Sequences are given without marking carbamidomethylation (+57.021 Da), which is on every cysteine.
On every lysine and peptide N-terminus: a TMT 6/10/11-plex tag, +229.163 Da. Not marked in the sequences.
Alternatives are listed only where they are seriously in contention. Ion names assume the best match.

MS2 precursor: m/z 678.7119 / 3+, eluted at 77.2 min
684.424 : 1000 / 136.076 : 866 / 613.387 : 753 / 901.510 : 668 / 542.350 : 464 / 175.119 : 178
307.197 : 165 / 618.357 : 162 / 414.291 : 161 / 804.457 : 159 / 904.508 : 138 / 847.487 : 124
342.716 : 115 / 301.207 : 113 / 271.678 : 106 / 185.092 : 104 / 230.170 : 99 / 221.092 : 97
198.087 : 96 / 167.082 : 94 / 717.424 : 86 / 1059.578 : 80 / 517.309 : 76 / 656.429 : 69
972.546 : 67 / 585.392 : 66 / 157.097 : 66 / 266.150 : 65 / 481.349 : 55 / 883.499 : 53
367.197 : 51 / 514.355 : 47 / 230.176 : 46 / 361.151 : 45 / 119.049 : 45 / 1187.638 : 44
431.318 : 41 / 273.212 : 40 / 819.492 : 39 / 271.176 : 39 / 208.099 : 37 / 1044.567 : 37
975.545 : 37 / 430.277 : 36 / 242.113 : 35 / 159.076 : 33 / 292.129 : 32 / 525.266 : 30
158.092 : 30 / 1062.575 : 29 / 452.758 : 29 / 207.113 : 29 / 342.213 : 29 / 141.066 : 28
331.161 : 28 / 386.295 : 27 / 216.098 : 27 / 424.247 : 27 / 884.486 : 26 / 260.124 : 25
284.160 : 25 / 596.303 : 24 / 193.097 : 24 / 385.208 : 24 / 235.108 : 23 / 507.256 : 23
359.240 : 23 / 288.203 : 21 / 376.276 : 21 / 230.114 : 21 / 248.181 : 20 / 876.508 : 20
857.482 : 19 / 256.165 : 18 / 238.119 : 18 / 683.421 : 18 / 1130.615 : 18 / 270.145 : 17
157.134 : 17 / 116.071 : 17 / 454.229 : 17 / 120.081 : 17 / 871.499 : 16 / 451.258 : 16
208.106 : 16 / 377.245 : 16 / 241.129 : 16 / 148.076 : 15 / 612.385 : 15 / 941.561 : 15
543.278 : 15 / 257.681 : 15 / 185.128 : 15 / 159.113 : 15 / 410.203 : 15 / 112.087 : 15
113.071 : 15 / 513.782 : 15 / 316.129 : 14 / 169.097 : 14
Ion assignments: 175.119 y1+ +R; 288.203 y2+ +L; 359.240 y3+ +A; 430.277 y4+ +A; 517.309 y5+ +S; 618.357 y6+ +T; 717.424 y7+ +V; 804.457 y8+ +S; 901.510 y9+ +P; 451.258 y9++; 972.546 y10+ +A; 1059.578 y11+ +S; 1130.615 y12+ +A; 1187.638 y13+ +G; 301.207 b1+ +A; 414.291 b2+ +L; 542.350 b3+ +Q; 613.387 b4+ +A; 684.424 b5+ +A; 847.487 b6+ +Y; 904.508 b7+ +G; 975.545 b8+ +A; 1062.575 b9+ +S; 158.092 y1-NH3+; 271.176 y2-NH3+; 342.213 y3-NH3+; 883.499 y9-H2O+; 884.486 y9-NH3+; 1044.567 b9-H2O+; 273.212 a1+; 386.295 a2+; 514.355 a3+; 585.392 a4+; 656.429 a5+; 819.492 a6+; 876.508 a7+; 141.066 internal AS-H2O; 157.097 internal PS-CO; 157.134 internal AL-CO; 159.076 internal AS; 167.082 internal PS-H2O; 169.097 internal AP; 185.092 internal PS; 185.128 internal AL; 193.097 internal YG-CO; 198.087 internal GAS-H2O; 207.113 internal AY-CO; 216.098 internal GAS; 221.092 internal YG; 230.114 internal ASA; 235.108 internal AY; 242.113 internal TSA-H2O; 256.165 internal AAL; 260.124 internal TSA; 266.150 internal PSV-H2O; 284.160 internal PSV; 292.129 internal AYG; 331.161 internal TSAA; 385.208 internal PSVT; 543.278 internal PSVTSA; 112.087 imm. R-NH3; 136.076 imm. Y; 230.170 cleaved tag
Call: ALQAAYGASAPSVTSAALR
Conf.: 0.99
Elemental formula: C86[13C]4H149N24[15N]O28; Calculated mass: 2033.1108 Da; Precursor error: +1.5 ppm; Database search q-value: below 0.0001; Source protein: Aflatoxin B1 aldehyde reductase member 2 (AKR7A2, O43488); Location: 279-297; Species: Homo sapiens; Measured neutral mass: 2033.114 Da

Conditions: This one is from Homo sapiens. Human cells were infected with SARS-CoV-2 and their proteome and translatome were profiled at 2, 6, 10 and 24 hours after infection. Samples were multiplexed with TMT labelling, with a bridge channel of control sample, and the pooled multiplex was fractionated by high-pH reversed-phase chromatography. Sample details: run type: fraction series; material: cells; fraction: 6. Digestion: trypsin. The measurements used Q Exactive HF as the mass spectrometer and HCD for fragmentation.